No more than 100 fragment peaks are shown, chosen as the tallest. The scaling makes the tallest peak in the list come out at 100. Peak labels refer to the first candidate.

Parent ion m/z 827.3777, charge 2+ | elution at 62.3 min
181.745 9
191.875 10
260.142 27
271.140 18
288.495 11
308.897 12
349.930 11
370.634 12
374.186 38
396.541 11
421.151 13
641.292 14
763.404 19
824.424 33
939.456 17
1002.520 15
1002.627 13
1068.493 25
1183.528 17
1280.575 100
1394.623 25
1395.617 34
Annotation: y7 = 824.424; y8 = 939.456; y9 = 1068.493; y10 = 1183.528; y11 = 1280.575; y12 = 1394.623; b2 = 260.142; b3 = 374.186; y12 isotope = 1395.617
Match: MKNPDEDNYSITAR, probability 90%
Molecular formula: C68H108N20O26S; Calculated mass: 1652.7464 Da; Error: -3.4 ppm; Measured neutral mass: 1652.741 Da; Order not fixed by the main ion series: M1-K2, N8-R14

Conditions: The origin of the sample is Chlorobaculum tepidum TLS. Digestion of the proteins employed trypsin. Ions fragmented via HCD.